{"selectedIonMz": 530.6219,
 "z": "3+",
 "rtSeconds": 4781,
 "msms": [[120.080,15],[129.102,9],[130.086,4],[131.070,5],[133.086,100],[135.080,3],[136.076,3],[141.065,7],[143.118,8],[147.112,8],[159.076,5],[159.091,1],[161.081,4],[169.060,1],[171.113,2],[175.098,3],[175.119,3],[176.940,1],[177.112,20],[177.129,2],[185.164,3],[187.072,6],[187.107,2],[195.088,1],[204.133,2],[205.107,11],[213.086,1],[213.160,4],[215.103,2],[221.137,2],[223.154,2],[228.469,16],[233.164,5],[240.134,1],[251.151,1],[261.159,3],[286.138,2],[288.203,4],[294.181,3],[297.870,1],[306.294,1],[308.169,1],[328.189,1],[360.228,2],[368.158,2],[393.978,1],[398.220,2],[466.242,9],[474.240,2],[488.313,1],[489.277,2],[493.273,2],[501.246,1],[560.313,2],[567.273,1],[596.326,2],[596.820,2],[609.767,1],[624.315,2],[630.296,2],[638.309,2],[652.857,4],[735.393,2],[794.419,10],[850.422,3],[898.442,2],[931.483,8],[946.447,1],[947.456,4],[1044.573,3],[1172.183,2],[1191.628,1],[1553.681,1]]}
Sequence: ADVLFIHGLMGAAFK
Confidence: secure, 99%
Runners-up: none in contention
Mods: none; Precursor error: +0.2 ppm; Share of listed intensity explained: 28%; Cleavages seen: 10 of 14; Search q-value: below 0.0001; Protein match: Protein SERAC1 (SERAC1, Q96JX3); Protein positions: 394-408; Stretches of unproven order: A1-D2, G8-L9, G11-A13
Peak labels: 120.080 -> Imm-F; 794.419 -> y(8); 129.102 -> y(1)-18; 466.242 -> y(9)^2; 931.483 -> y(9); 147.112 -> y(1); 187.072 -> b(2); 159.076 -> a(2); 652.857 -> y(12)^2; 130.086 -> y(1)-17; 294.181 -> y(2); 1044.573 -> y(10); 624.315 -> y(6); 493.273 -> y(5); 360.228 -> int. VLF; 398.220 -> int. FIH; 286.138 -> b(3); 596.326 -> y(11)^2; 1191.628 -> y(11); 308.169 -> int. IHG; 169.060 -> b(2)-18

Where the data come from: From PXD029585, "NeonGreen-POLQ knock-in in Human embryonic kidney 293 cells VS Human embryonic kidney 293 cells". Sample organism: Homo sapiens. Pull-down of endogenously NeonGreen-tagged DNA polymerase theta (Polθ) from nuclear extracts of HEK-293T knock-in cells to identify its binding partners, compared with the same beads incubated in extracts of untagged parental HEK cells. The study addresses how Polθ repairs DNA double-strand breaks in mitosis and interacts with homologous recombination proteins; three independent experiments were analysed. Conditions of this sample: strain: HEK-293T; material: nuclear extract; extract: mNeonGreen-Trap immunoprecipitation. Cleaved with trypsin. Fragmentation: HCD; instrument: Orbitrap Exploris 480.